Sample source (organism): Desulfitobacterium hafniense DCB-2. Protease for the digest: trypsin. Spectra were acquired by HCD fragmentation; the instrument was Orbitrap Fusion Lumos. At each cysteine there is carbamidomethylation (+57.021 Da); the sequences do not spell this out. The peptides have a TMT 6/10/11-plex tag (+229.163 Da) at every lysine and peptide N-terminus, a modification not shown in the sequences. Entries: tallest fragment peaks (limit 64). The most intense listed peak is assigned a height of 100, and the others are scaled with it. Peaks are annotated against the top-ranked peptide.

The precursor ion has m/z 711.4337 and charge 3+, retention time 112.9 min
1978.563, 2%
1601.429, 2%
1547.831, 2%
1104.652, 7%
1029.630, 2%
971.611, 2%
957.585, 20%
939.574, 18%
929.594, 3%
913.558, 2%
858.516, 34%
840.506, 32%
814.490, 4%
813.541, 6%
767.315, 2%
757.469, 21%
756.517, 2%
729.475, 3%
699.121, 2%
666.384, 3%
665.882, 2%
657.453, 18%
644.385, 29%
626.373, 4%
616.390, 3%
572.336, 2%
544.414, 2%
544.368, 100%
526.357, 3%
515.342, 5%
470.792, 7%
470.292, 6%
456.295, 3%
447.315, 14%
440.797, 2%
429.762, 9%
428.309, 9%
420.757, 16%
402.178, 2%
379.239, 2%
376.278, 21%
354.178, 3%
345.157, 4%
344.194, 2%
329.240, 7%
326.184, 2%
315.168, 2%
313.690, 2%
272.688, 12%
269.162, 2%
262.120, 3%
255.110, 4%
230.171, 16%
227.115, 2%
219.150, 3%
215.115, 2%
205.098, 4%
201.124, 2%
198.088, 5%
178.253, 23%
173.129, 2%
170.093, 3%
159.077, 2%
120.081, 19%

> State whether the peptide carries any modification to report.
None to report.

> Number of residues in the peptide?
Residue count: 17.

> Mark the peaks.
y1 at 376.278, y2 at 447.315, y3 at 544.368, y3 2+ at 272.688, y4 at 657.453, y5 at 756.517, y6 at 813.541, y8 at 971.611, b1 at 329.240, b2 at 428.309, b3 at 515.342, b4 at 644.385, b5 at 757.469, b6 at 858.516, b7 at 957.585, b8 at 1104.652, y3-H2O at 526.357, b4-H2O at 626.373, b6-H2O at 840.506, b7-H2O at 939.574, a4 at 616.390, a5 at 729.475, a7 at 929.594, internal GT at 159.077, internal TV-CO at 173.129, internal TV at 201.124, internal FG at 205.098, internal FGG at 262.120, internal GTGV at 315.168, imm(F) at 120.081, intact tag at 230.171

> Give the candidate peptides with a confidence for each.
VVSEITVFGGTGVIPAK 99%